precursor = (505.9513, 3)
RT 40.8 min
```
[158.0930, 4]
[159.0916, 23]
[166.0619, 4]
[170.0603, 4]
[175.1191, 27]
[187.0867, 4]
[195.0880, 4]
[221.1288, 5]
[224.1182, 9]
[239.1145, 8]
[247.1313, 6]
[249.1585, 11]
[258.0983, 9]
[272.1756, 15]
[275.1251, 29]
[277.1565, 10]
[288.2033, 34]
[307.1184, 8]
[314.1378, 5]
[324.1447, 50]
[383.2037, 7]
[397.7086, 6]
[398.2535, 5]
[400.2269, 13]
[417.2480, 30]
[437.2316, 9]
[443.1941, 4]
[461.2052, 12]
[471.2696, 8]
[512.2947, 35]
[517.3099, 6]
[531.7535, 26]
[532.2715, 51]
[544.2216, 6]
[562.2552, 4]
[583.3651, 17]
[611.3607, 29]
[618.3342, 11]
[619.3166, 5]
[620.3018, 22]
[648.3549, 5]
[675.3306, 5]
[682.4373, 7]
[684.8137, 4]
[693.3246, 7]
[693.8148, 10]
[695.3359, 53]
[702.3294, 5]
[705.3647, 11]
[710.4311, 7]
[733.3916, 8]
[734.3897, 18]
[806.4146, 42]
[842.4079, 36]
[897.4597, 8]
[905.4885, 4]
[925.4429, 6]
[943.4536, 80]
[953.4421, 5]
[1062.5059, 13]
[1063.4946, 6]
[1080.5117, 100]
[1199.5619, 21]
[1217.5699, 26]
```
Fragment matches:
y7	806.41
b4	512.29
b5	611.36
y1	175.12
a5	583.37
y3	400.23
y6	705.36
y5	618.33
y4	471.27
b6	710.43
y3-NH3	383.20
a6	682.44
b3	398.25
y1-NH3	158.09
y8	905.49
Peptide: RIQNVVTSFAPQR, confident, 99%
Matched intensity: 21% | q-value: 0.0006 | From protein: Laminin subunit beta-2 (LAMB2, P55268) | Protein positions: 107-119 | Taxon: Homo sapiens | Neutral mass: 1514.832 Da | Order not fixed by the main ion series: R1-Q3, P11-Q12

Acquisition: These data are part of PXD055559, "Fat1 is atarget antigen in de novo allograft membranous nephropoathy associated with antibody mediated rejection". Sample species: Homo sapiens. Recorded for this sample: material: kidney allograft glomeruli (laser-microdissected, FFPE). The peptides result from digestion with trypsin. Instrument for these spectra: Q Exactive.